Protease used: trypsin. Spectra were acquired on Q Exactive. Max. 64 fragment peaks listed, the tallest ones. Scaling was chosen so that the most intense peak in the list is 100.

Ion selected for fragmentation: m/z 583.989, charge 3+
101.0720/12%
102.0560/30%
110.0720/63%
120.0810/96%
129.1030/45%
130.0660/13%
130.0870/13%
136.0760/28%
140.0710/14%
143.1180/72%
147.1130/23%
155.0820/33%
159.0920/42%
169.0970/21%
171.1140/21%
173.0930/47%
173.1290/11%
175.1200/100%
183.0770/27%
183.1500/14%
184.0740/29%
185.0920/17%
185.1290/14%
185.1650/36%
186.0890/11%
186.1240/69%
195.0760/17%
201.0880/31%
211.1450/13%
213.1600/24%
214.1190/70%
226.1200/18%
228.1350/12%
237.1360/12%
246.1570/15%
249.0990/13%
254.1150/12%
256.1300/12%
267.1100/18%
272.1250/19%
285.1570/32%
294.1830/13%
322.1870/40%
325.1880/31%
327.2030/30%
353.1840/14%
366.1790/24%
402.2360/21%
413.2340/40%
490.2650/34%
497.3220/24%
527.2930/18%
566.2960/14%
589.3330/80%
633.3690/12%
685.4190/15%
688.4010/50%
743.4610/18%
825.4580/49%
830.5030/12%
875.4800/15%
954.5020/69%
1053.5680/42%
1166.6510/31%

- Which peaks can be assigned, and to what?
  y1 (175.1200), y4 (490.2650), y5 (589.3330), y6 (688.4010), y7 (825.4580), y7²⁺ (413.2340), y8 (954.5020), y9 (1053.5680), y9²⁺ (527.2930), y10 (1166.6510), y11²⁺ (633.3690), b2 (201.0880), b3 (272.1250), b2-H2O (183.0770), b3-H2O (254.1150), b4-H2O (353.1840), b6-H2O (566.2960), a1 (102.0560), a2 (173.0930), parent²⁺ (875.4800), internal AV-CO (143.1180), internal AV (171.1140), internal VL-CO (185.1650), internal VN-CO (186.1240), internal VL (213.1600), internal VN (214.1190), internal HV (237.1360), internal EH-H2O (249.0990), internal EH (267.1100), internal AVN (285.1570), internal NVL (327.2030), internal VEH (366.1790), Imm-H (110.0720)

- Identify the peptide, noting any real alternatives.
  EAAVNVLVEHVVSIDR
Match confidence: secure
Other contenders: nothing close

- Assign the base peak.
  m/z 175.1200 is y1: the last residue (R), charge 1+.

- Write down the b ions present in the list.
  b2 and b3.

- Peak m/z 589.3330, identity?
  m/z 589.3330 is assigned as y5, that is, the last 5 residues (VSIDR), charge 1+.